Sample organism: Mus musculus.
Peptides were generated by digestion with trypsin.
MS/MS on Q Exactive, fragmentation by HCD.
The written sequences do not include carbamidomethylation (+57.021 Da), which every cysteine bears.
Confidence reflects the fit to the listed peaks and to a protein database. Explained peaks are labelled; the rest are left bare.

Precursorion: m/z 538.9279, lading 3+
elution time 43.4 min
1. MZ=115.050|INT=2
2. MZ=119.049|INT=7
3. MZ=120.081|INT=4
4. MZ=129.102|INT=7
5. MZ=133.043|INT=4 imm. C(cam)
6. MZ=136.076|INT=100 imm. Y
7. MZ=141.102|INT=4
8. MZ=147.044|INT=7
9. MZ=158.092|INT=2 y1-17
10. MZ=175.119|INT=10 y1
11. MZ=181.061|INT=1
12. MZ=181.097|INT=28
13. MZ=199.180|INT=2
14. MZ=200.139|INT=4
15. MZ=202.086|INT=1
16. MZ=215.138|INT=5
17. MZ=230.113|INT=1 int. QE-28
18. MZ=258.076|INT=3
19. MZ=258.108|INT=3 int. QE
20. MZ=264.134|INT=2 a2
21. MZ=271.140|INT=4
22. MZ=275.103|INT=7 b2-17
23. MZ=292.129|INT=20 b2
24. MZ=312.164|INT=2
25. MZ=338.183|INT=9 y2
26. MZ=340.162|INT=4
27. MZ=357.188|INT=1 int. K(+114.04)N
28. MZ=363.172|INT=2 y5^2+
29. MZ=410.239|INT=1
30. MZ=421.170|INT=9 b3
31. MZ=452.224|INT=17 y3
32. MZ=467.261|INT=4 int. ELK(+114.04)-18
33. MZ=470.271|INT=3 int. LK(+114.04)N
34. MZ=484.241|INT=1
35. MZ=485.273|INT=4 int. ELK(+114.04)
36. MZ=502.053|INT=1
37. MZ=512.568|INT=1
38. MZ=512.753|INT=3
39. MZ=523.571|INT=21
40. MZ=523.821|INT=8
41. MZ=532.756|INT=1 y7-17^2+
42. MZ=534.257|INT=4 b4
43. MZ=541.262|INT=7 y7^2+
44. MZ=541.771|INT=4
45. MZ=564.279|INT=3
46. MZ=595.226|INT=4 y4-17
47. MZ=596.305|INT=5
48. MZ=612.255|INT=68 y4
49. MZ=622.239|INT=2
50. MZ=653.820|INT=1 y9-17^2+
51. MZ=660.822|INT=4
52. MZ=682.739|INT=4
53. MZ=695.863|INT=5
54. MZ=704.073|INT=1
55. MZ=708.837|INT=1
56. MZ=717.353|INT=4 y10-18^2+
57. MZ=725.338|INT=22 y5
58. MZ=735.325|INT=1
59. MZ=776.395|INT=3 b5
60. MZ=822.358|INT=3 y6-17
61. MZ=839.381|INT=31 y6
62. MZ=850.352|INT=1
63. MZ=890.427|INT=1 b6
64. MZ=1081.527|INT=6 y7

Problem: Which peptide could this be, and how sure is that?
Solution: YQELK(+114.04)NICNYR
ID confidence: firm
Alternatives: none close

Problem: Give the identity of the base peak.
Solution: Ion imm. Y is the peak at m/z 136.076: the immonium ion of tyrosine.

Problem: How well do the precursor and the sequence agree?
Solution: With a calculated m/z of 538.9280, the error comes to -0.1 ppm.